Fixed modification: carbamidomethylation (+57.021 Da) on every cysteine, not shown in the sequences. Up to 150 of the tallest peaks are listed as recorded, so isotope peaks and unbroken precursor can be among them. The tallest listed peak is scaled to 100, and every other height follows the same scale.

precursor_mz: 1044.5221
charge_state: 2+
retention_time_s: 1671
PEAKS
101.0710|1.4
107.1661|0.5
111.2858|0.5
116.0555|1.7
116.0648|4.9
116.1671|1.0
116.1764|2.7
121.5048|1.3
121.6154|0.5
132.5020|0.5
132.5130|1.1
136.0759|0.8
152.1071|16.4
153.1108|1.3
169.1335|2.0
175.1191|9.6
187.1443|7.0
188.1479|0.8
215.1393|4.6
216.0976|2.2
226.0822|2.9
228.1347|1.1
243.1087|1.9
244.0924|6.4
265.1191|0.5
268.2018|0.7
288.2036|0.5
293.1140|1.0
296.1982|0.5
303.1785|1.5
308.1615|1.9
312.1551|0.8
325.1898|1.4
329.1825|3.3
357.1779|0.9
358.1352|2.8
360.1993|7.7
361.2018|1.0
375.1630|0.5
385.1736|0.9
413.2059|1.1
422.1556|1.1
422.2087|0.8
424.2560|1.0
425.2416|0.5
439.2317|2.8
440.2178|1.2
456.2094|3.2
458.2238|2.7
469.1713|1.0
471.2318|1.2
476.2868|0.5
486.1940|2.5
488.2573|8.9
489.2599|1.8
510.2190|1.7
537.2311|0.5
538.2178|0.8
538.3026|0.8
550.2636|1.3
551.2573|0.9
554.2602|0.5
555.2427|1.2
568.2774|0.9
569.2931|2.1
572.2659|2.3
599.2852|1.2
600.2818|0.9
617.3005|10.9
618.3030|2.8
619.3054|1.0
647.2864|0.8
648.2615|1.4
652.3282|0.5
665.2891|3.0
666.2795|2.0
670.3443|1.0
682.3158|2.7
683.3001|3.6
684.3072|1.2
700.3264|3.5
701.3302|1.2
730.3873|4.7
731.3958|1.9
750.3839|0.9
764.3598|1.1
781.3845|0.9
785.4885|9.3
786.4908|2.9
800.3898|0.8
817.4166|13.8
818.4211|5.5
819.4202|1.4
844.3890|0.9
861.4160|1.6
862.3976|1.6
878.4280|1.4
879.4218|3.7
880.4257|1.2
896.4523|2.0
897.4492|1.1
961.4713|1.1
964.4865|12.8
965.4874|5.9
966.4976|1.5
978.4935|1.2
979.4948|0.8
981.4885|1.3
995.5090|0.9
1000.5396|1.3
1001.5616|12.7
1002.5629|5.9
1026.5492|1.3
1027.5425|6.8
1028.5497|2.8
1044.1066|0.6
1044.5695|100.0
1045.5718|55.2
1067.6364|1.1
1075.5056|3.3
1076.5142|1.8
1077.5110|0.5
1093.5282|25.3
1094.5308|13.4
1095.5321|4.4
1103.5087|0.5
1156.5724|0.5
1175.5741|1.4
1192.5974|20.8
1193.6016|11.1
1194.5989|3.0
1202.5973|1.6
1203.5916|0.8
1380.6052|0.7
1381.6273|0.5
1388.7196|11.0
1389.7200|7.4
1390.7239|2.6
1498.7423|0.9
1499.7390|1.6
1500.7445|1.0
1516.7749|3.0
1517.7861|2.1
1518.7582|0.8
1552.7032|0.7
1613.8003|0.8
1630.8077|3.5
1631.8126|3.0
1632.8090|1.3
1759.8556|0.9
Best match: TLNENQK(cr)VEFSIEQGQR
Conf.: 0.99
Mods: crotonylation on K7 | Elemental formula: C89H142N26O32 | Calculated mass: 2087.0283 Da | Mass error: +0.6 ppm | Matched intensity: 50% | Backbone bonds with an ion: 15 of 16 | Protein match: Cold shock-like protein CspG (cspG, P0A980) | Residues: 44-60 | Residues whose order the peaks leave open: T1-L2
Peak assignments: y9 at 1093.53 | y10 at 1192.60 | y7 at 817.42 | y9 iso1 at 1094.53 | y8 at 964.49 | y10 iso1 at 1193.60 | y11 at 1388.72 | y5 at 617.30 | y1 at 175.12 | y4 at 488.26 | y3 at 360.20 | y11 iso1 at 1389.72 | a2 at 187.14 | internal NE at 244.09 | y8 iso1 at 965.49 | y7 iso1 at 818.42 | y6 at 730.39 | b2 at 215.14 | y9 iso2 at 1095.53 | b7-NH3 at 879.42 | b6-NH3 at 683.30 | y13 at 1630.81 | b6 at 700.33 | b3 at 329.18 | y10 iso2 at 1194.60 | y13 iso1 at 1631.81 | y12 at 1516.77 | internal NE-H2O at 226.08 | internal NEN at 358.14 | y5 iso1 at 618.30 | internal NQK(cr) at 439.23 | b4 at 458.22 | b6-H2O at 682.32 | y11 iso2 at 1390.72 | internal NENQ at 486.19 | b5 at 572.27 | internal NE-CO at 216.10 | y12 iso1 at 1517.79 | b7 at 896.45 | y6 iso1 at 731.40 | internal NQ at 243.11 | y4 iso1 at 489.26 | y12-NH3 at 1499.74 | y2 at 303.18 | y8 iso2 at 966.50 | internal QK(cr) at 325.19 | imm(Q) at 101.07 | y7 iso2 at 819.42 | y10-NH3 at 1175.57 | y13 iso2 at 1632.81 | b5-NH3 at 555.24 | b8-NH3 at 978.49 | b6-NH3 iso1 at 684.31 | b7-NH3 iso1 at 880.43 | y4-NH3 at 471.23 | b4-H2O at 440.22 | y5-H2O at 599.29 | b6 iso1 at 701.33 | internal LN at 228.13 | b7 iso1 at 897.45 | y5 iso2 at 619.31 | y3 iso1 at 361.20 | internal QK(cr)V at 424.26 | y12-NH3 iso1 at 1500.74 | b8 at 995.51 | y12-NH3(2+) at 750.38 | internal LNE at 357.18 | y14 at 1759.86 | internal ENQK(cr) at 568.28 | b3-NH3 at 312.16 | internal NQK(cr)V at 538.30 | b8-NH3 iso1 at 979.49 | a2 iso1 at 188.15 | y13-NH3 at 1613.80 | y7-NH3 at 800.39 | internal K(cr)V-CO at 268.20 | internal K(cr)V at 296.20 | b5-H2O at 554.26 | internal K(cr)VE at 425.24

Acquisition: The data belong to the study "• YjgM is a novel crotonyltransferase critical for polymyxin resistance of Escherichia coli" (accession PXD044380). The analysed material came from Escherichia coli. Recorded for this sample: material: whole-cell protein; genotype: wild type; extract: crotonyl-lysine peptide enrichment. The protease here was trypsin. Fragmentation was carried out by HCD, with Q Exactive as the instrument.